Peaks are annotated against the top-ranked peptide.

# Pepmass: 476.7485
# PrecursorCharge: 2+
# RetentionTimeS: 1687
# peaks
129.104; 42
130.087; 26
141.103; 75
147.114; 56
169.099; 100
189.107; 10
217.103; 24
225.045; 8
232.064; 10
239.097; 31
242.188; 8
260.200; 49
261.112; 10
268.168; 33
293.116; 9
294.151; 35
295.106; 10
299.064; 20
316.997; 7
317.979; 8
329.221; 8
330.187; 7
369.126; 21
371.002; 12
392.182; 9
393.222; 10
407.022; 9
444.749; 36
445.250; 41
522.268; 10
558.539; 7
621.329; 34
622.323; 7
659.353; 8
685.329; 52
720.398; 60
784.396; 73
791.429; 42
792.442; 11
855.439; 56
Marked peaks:
y1-H2O 129.104
y1-NH3 130.087
a2 141.103
y1 147.114
b2 169.099
b3 268.168
internal YE 293.116
y2 294.151
y3-CH4SO 329.221
y3 393.222
parent-CH4SO++ 444.749
parent-CH4SO++ M+1 445.250
y4 522.268
y5-CH4SO 621.329
b6 659.353
y5 685.329
y6-CH4SO 720.398
y6 784.396
y7 855.439
Putative IDs:
  PAVYEVM[Oxidation]K: 99%
Modified residues: oxidation on M7
Molecular formula: C43H69N9O13S
Error: +9.3 ppm
Explained intensity: 71%
Protein: Tyrosine-protein kinase CSK (CSK, P41240)
Residues: 413-420
Taxon: Homo sapiens
Observed mass: 951.482 Da
Order not fixed by the main ion series: none

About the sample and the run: Derived from Homo sapiens. The data were collected using HCD fragmentation.